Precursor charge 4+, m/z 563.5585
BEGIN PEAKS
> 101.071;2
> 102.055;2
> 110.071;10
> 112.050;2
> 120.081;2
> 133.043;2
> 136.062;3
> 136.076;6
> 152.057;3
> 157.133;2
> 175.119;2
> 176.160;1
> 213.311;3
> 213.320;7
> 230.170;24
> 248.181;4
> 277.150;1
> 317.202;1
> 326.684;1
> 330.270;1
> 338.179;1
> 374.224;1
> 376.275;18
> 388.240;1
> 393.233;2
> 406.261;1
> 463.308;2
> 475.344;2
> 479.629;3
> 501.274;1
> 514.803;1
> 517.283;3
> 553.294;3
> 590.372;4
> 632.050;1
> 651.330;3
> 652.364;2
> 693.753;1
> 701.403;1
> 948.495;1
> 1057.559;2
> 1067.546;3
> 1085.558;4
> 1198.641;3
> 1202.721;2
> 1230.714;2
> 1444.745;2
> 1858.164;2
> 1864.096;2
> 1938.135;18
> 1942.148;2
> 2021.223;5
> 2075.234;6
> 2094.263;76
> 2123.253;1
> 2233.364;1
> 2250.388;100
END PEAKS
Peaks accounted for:
376.28 y1 +K[TMT6plex]
475.34 y2 +V
590.37 y3 +D
652.36 y9++
374.22 b2 +[TMT6plex]-GS
651.33 b4 +YN
948.50 b7 +PVT
1085.56 b8 +H
1198.64 b9 +I
701.40 y4-NH3
1067.55 b8-H2O
1444.75 b11-H2O
1057.56 a8
101.07 Imm-Q
110.07 Imm-H
136.08 Imm-Y
230.17 tag ion
Peptide: [TMT6plex]-GSYNPVTHIYTAQDVK[TMT6plex] (prob. 99%)
Error: -0.1 ppm | Intensity explained: 24% | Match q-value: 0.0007

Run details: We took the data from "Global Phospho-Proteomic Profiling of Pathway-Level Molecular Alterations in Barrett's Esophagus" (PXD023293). The sample derives from Homo sapiens. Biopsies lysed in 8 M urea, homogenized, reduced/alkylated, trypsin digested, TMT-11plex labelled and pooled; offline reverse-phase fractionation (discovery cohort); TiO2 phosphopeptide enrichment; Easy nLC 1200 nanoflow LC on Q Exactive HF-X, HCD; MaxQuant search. Recorded for this sample: material: esophageal biopsy; multiplexed: Barrett's esophagus, paired adjacent normal and non-Barrett's control biopsies. Digestion enzyme: trypsin. Measurements were performed with Q Exactive HF-X as the instrument. Where isotope peaks gave a fragment's charge, it was converted to its singly charged m/z.